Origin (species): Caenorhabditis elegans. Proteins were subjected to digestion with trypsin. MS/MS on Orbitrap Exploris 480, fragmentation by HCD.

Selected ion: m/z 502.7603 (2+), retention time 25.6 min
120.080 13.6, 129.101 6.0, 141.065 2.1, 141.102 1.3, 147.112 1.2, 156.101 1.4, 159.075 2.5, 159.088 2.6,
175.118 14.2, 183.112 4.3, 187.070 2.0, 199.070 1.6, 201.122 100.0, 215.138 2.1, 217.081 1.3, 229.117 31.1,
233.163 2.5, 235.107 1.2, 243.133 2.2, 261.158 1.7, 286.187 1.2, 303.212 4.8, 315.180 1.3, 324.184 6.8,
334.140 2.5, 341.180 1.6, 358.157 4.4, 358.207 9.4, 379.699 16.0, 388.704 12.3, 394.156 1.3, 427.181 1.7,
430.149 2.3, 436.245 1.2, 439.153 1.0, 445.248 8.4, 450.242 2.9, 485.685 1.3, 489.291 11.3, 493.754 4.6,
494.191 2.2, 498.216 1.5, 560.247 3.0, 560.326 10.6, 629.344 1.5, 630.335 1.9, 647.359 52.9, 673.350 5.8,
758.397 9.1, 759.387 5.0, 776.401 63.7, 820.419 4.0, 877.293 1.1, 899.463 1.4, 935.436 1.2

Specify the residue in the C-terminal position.
R = arginine.

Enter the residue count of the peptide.
Peptide length = 8 residues.

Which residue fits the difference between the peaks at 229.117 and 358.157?
The observed gap, 129.040, agrees with the residue mass of glutamate (E), 129.043.

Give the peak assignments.
y1 +R 175.118
y2 +K 303.212
y3 +W 489.291
y4 +A 560.326
y5 +S 647.359
y5²⁺ 324.184
y6 +E 776.401
y6²⁺ 388.704
y7²⁺ +L 445.248
b2 +DL 229.117
b3 +E 358.157
y2-NH3 286.187
y5-H2O 629.344
y5-NH3 630.335
y5-H2O²⁺ 315.180
y6-H2O 758.397
y6-H2O²⁺ 379.699
y7-H2O²⁺ 436.245
b4-H2O 427.181
b5-H2O 498.216
a2 201.122
parent-H2O²⁺ 493.754
SA-H2O internal 141.065
SA internal 159.075
ES-H2O internal 199.070
LE-CO internal 215.138
ES internal 217.081
LE internal 243.133

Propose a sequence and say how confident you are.
DLESAWKR, probability 0.99

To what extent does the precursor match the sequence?
Theoretical m/z = 502.7616, thus error = -2.6 ppm.

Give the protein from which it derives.
Guanyl-specific ribonuclease pgl-1 (pgl-1, Q9TZQ3), residues 337 to 344.